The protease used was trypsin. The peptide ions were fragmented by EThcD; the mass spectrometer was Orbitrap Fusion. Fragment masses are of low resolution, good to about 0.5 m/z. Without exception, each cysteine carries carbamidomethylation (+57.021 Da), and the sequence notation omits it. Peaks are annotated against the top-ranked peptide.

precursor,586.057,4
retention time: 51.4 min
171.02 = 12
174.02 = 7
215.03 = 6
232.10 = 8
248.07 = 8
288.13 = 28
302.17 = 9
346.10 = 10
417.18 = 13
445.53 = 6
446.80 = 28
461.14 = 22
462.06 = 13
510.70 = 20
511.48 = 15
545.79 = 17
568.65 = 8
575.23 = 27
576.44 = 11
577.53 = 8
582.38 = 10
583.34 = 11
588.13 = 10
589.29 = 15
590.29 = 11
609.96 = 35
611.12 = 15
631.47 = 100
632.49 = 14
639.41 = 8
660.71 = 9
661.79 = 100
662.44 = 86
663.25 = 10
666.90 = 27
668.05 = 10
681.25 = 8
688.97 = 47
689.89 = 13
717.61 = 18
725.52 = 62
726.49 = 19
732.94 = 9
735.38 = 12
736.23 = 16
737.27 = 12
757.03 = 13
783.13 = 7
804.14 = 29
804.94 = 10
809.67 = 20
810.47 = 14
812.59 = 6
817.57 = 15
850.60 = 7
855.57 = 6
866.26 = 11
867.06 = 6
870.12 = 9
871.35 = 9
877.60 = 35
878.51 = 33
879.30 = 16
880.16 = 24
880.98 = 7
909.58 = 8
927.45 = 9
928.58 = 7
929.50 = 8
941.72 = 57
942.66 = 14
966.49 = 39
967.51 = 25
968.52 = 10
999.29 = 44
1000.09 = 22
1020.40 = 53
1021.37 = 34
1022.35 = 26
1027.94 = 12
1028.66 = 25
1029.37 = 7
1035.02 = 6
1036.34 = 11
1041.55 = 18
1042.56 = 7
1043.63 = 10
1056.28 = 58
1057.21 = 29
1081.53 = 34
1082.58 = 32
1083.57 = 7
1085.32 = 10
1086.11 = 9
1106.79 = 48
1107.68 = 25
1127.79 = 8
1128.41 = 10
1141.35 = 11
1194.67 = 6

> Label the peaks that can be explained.
ion	m/z
y2	248.07
y8	1036.34
y10(2+)	639.41
y14(2+)	817.57
z2	232.10
z3	346.10
z4	461.14
z6	736.23
z8	1020.40
z10(2+)	631.47
z11(2+)	688.97
z18(2+)	1027.94
c1	174.02
c2	288.13
c8	909.58
c9	966.49
c10	1081.53
c11	1194.67
c12(2+)	661.79
c15(2+)	877.60
c16(2+)	941.72
c17(2+)	999.29
c18(2+)	1056.28
c19(2+)	1106.79
z5 or b11(2+)	589.29
y12(2+) or c6	725.52

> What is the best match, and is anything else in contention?
RNIPINAIGDLQFHFQDNTK (very high, 99%)

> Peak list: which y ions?
y2, y8, y10 and y14.

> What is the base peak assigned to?
m/z 661.79 is c12(2+): the first 12 residues (RNIPINAIGDLQ), charge 2+.

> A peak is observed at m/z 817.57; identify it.
m/z 817.57: y14(2+), the last 14 residues (AIGDLQFHFQDNTK), charge 2+.